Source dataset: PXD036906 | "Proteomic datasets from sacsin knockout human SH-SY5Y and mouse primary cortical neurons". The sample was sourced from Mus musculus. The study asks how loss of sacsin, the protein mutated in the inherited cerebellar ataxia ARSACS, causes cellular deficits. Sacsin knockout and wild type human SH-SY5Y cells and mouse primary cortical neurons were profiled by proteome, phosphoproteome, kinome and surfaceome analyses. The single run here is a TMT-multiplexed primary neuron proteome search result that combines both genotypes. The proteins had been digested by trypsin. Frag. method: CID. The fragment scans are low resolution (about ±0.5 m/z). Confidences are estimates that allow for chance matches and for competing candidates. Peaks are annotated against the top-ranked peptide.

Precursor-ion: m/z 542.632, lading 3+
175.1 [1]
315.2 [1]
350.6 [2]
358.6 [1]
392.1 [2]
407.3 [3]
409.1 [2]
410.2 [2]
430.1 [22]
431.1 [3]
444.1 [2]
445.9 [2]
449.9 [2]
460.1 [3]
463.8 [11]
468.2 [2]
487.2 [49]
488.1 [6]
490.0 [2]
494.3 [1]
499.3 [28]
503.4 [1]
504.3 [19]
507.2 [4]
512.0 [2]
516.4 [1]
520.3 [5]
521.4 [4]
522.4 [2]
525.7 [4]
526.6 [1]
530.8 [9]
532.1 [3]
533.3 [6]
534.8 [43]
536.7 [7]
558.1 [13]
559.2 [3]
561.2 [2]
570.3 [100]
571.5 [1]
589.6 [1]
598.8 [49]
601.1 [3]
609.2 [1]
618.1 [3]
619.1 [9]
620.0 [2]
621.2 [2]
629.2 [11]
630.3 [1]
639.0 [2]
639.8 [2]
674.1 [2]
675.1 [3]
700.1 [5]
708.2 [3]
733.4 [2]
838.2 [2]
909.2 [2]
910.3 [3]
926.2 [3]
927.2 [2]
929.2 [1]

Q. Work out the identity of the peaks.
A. 430.1: y4, 487.2: y5, 558.1: y6, 629.2: y7, 700.1: y8, 910.3: y10, 532.1: b3, 619.1: b4, 926.2: b7, 463.8: b7++, 499.3: b8++, 534.8: b9++, 570.3: b10++, 598.8: b11++, 525.7: b9-H2O++, 504.3: y11++ or a3, 536.7: parent-H2O+++, 431.1: y4 M+1, 488.1: y5 M+1, 559.2: y6 M+1, 620.0: b4 M+1, 630.3: y7 M+1

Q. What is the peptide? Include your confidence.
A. (+229.16)-SSQSPPLAAAGPSAR (high)

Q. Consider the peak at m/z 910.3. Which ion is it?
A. m/z 910.3 is y10: the last 10 residues (PLAAAGPSAR), charge 1+.

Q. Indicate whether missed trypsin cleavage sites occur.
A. No site was missed.

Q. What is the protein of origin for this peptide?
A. E3 ubiquitin-protein ligase TTC3 (Ttc3, O88196), residues 1900 to 1914.

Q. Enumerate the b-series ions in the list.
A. b3, b4, b7, b8, b9, b10 and b11.